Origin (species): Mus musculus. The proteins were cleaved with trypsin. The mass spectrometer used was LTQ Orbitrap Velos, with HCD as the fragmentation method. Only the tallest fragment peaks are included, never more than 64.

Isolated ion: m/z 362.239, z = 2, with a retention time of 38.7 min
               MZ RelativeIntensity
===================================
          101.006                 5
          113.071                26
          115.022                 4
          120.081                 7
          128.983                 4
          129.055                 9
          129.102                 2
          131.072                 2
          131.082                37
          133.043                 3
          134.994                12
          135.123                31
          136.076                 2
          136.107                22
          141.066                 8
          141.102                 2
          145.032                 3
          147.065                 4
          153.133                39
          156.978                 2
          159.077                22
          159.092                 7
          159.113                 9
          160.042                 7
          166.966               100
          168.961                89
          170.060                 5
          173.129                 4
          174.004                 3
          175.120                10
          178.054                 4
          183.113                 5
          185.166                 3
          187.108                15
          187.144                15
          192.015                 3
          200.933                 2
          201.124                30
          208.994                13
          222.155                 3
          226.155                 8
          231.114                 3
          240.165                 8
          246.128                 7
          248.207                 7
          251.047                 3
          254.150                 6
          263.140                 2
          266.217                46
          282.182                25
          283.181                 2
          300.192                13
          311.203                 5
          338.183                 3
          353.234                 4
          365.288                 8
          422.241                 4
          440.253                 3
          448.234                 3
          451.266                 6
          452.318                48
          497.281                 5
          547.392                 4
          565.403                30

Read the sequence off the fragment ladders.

The precursor, m/z 362.239 with charge state 2+, has neutral mass 722.463 Da.

For the y series, read from the C-terminus and start from water plus a proton (19.018):
y1 153.133: +134.115 = K(+6.02)
y2 266.217: +113.084 = L/I
y3 365.288: +99.071 = V
y4 452.318: +87.030 = S
y5 565.403: +113.085 = L/I
Step from the final y ion to the whole peptide (MH+): 158.07 = possibly A + S, or G + T

Putting the steps together: <gap 158.07>LSVLK[Label:13C(6)]. This is not a full sequence. Any L could be I.

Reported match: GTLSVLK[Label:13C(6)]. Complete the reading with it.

Gap 158.07 -> GT (158.069)
The whole peptide comes to 722.463 Da, against 722.463 measured.

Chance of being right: 0.99
Matched peaks: 131.082 -> a2, 135.123 -> y1-H2O, 136.107 -> y1-NH3, 141.066 -> b2-H2O, 153.133 -> y1, 159.077 -> b2, 248.207 -> y2-H2O, 254.150 -> b3-H2O, 266.217 -> y2, 282.182 -> internal LSV-H2O, 300.192 -> internal LSV, 353.234 -> prec-H2O++, 365.288 -> y3, 440.253 -> b5-H2O, 452.318 -> y4, 547.392 -> y5-H2O, 565.403 -> y5